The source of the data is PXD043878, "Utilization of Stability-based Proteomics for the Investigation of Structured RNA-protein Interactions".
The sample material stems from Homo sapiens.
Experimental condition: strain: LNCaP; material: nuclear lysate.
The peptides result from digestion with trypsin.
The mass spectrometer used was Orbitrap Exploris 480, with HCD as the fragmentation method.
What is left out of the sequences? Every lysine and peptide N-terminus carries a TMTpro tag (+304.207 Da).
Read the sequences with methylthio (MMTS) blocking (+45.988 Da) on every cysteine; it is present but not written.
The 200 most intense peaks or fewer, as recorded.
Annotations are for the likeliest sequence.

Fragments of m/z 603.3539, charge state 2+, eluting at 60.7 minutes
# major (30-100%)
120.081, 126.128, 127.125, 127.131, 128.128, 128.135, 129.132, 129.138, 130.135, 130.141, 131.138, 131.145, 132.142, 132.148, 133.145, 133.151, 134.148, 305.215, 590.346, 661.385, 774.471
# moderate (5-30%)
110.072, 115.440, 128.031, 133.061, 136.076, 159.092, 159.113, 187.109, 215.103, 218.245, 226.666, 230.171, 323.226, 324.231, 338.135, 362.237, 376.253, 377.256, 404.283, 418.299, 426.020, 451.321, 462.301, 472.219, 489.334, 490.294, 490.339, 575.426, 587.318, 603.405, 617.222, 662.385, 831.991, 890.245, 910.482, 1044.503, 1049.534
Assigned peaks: 126.128: reporter | 127.125: reporter | 127.131: reporter | 128.128: reporter | 128.135: reporter | 129.132: reporter | 129.138: reporter | 130.135: reporter | 130.141: reporter | 131.138: reporter | 131.145: reporter | 132.142: reporter | 132.148: reporter | 133.145: reporter | 133.151: reporter | 134.148: reporter | 215.103: y2-NH3 | 305.215: whole tag | 418.299: b1 | 590.346: b3 | 661.385: b4 | 662.385: b4 iso1 | 774.471: b5
Best candidate: LGDAILSVN [0.95]
Modifications: only the fixed ones | Share of listed intensity explained: 74% | Source protein: Beta-2-syntrophin (SNTB2, Q13425) | Position in protein: 159-167 | Taxon: Homo sapiens | Neutral mass: 1204.693 Da | Order taken from the database: G2-D3, L6-N9